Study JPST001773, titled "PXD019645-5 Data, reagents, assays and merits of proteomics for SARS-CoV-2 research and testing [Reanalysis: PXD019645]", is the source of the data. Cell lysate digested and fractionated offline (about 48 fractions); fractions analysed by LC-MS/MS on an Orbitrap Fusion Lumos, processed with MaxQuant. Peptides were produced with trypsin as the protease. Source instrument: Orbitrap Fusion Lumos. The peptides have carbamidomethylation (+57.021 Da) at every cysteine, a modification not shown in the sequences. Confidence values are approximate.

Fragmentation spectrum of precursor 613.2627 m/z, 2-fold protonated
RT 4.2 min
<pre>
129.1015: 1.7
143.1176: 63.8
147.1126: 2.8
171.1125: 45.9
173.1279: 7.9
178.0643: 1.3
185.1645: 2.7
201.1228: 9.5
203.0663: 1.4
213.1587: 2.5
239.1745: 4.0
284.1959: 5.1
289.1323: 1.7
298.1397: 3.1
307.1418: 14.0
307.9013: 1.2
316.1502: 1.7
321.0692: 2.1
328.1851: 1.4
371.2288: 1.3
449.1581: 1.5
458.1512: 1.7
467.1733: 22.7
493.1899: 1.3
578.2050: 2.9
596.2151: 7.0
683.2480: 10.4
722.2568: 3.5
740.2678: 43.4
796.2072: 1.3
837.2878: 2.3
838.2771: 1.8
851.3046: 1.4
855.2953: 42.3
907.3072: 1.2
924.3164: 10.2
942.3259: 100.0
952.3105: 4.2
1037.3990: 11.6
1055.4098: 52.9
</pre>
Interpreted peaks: 147.1126 y1 +K; 307.1418 y2 +C; 467.1733 y3 +C; 596.2151 y4 +E; 683.2480 y5 +S; 740.2678 y6 +G; 855.2953 y7 +D; 942.3259 y8 +S; 1055.4098 y9 +L; 171.1125 b2 +AV; 284.1959 b3 +L; 371.2288 b4 +S; 129.1015 y1-18; 289.1323 y2-18; 578.2050 y4-18; 722.2568 y6-18; 837.2878 y7-18; 924.3164 y8-18; 1037.3990 y9-18; 143.1176 a2; 173.1279 internal LS-28; 185.1645 internal VL-28; 201.1228 internal LS; 203.0663 internal SD; 213.1587 internal VL; 298.1397 internal LSD-18; 316.1502 internal LSD; 321.0692 internal CC
Putative IDs:
- AVLSDGSECCK [firm]
Formula: C47H80N14O20S2
Monoisotopic mass: 1224.5115 Da
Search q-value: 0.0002
Precursor neutral mass: 1224.511 Da
Order not shown by the fragments: A1-V2